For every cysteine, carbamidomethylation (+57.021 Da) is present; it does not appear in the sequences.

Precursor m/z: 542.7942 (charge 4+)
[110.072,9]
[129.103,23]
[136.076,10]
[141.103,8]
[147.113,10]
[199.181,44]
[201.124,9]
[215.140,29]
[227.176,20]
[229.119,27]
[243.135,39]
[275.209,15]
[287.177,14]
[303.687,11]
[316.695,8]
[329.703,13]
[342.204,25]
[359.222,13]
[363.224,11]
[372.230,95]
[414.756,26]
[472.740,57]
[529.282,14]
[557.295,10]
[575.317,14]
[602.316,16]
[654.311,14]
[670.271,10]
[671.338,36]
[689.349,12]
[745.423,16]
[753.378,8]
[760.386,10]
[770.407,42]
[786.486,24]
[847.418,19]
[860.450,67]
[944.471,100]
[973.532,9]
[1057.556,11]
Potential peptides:
- AKEEVNVVEILPSASPDDKK: 0.99
Calculated monoisotopic mass: 2167.1372 Da
Error: +4.8 ppm
Source protein: Nucleoplasmin-2 (NPM2, D2DSG3)
Protein positions: 55-74
Neutral mass: 2167.148 Da
Order not fixed by the main ion series: A1-V5, V8-I10, P16-D18
Ions assigned:
129.103: y(1)-18
147.113: y(1)
199.181: int(IL-28)
201.124: int(EV-28)
215.140: int(EI-28)
227.176: int(IL)
229.119: int(EV)
243.135: int(EI)
275.209: y(2)
342.204: int(VEI)
372.230: y(3)-18
472.740: y(9)^2
529.282: y(10)^2
557.295: b(5)
602.316: y(5)
654.311: b(6)-17
671.338: b(6)
689.349: y(6)
753.378: b(7)-17
760.386: y(7)
770.407: b(7)
847.418: y(8)
944.471: y(9)
1057.556: y(10)

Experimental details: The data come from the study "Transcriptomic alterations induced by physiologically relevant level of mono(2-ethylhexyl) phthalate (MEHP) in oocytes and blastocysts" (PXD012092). The sample was taken from Bos taurus. Conditions of this sample: material: in vitro matured oocytes (pool of 200). The proteins underwent trypsin digestion. Instrument used: Q Exactive.